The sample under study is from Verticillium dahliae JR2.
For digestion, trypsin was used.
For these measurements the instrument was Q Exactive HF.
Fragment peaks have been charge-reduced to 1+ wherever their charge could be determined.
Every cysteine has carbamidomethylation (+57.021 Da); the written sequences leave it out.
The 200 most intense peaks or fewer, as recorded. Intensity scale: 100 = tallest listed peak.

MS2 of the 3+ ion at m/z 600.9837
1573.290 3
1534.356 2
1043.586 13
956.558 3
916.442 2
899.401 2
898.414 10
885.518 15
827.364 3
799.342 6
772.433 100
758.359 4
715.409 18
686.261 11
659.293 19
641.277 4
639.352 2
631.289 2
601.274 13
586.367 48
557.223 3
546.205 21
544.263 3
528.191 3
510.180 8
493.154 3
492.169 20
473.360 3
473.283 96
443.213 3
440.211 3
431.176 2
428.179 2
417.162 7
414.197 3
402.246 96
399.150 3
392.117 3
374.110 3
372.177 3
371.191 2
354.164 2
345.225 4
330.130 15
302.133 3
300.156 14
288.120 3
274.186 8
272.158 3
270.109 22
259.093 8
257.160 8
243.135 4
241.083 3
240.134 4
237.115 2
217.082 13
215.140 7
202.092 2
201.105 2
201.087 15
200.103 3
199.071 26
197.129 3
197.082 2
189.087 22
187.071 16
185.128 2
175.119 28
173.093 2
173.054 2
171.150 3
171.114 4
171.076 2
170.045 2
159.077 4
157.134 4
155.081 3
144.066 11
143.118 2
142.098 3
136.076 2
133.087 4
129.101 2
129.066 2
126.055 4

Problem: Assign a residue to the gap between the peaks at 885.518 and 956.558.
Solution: Peak-to-peak difference 71.040; matches alanine (A), residue mass 71.037.

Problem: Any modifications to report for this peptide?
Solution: Nope.

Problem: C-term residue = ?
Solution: Arginine (R).

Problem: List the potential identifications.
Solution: DTAEEIVSALGELAGAVR
How sure: firm, 99%

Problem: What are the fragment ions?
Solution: 175.119: y1+; 274.186: y2+; 345.225: y3+; 402.246: y4+; 473.283: y5+; 586.367: y6+; 715.409: y7+; 772.433: y8+; 885.518: y9+; 956.558: y10+; 1043.586: y11+; 217.082: b2+; 288.120: b3+; 417.162: b4+; 546.205: b5+; 659.293: b6+; 758.359: b7+; 257.160: y2-NH3+; 199.071: b2-H2O+; 270.109: b3-H2O+; 399.150: b4-H2O+; 528.191: b5-H2O+; 641.277: b6-H2O+; 898.414: b9-H2O+; 189.087: a2+; 129.066: int(AG); 143.118: int(LG-CO); 155.081: int(TA-H2O); 157.134: int(AL-CO); 159.077: int(SA); 171.114: int(LG); 173.093: int(TA); 185.128: int(AL); 187.071: int(GE); 200.103: int(AGA); 201.087: int(AE); 215.140: int(EI-CO); 241.083: int(EE-H2O); 243.135: int(EI); 259.093: int(EE); 300.156: int(LGE); 302.133: int(TAE); 330.130: int(AEE); 354.164: int(EEI-H2O); 371.191: int(ALGE); 372.177: int(EEI); 431.176: int(TAEE); 443.213: int(AEEI); 202.092: int(AE) 13C

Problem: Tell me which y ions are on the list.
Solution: y1, y2, y3, y4, y5, y6, y7, y8, y9, y10 and y11.